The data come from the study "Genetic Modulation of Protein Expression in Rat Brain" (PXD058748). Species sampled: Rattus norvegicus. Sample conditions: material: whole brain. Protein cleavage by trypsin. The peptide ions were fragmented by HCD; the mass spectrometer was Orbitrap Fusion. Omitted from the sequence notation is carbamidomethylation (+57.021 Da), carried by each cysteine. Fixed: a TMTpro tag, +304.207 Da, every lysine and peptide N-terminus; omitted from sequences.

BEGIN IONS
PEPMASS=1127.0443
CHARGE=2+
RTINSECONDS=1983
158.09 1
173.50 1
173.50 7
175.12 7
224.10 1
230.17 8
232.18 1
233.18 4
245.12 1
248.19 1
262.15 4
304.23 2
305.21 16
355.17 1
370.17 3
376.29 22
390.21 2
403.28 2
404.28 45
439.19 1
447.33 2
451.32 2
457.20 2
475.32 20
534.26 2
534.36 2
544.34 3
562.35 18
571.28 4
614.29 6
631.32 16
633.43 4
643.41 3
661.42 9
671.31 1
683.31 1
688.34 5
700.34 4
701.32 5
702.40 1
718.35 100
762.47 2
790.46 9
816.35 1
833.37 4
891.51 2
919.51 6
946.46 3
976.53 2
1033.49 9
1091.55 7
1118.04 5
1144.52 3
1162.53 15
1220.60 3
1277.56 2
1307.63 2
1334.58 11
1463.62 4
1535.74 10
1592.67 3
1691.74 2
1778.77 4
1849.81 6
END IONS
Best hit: VASVEEGDESLDSPGSQSR - 99%
Molecular formula: C85[13C]7H150N24[15N]2O39 | Precursor mass error: +0.5 ppm | Bond coverage: 17 of 18 | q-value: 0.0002 | Protein match: Phosphoinositide phospholipase C (Plch2, A0A8I6GLE1) | Protein positions: 743-761 | Species: Rattus norvegicus | Precursor neutral mass: 2252.074 Da | Order taken from the database: G15-S16
Explained peaks: 175.12: y1; 262.15: y2; 390.21: y3; 534.26: y5; 631.32: y6; 718.35: y7; 833.37: y8; 946.46: y9; 1033.49: y10; 1162.53: y11; 1277.56: y12; 1334.58: y13; 1463.62: y14; 1592.67: y15; 1691.74: y16; 1778.77: y17; 1849.81: y18; 404.28: b1; 475.32: b2; 562.35: b3; 661.42: b4; 790.46: b5; 919.51: b6; 976.53: b7; 1091.55: b8; 1220.60: b9; 1307.63: b10; 1535.74: b12; 158.09: y1-17; 245.12: y2-17; 614.29: y6-17; 700.34: y7-18; 701.32: y7-17; 816.35: y8-17; 1144.52: y11-18; 544.34: b3-18; 643.41: b4-18; 376.29: a1; 447.33: a2; 534.36: a3; 633.43: a4; 762.47: a5; 891.51: a6; 1118.04: prec-18^2+; 370.17: internal-PGSQ; 457.20: internal-PGSQS; 305.21: intact tag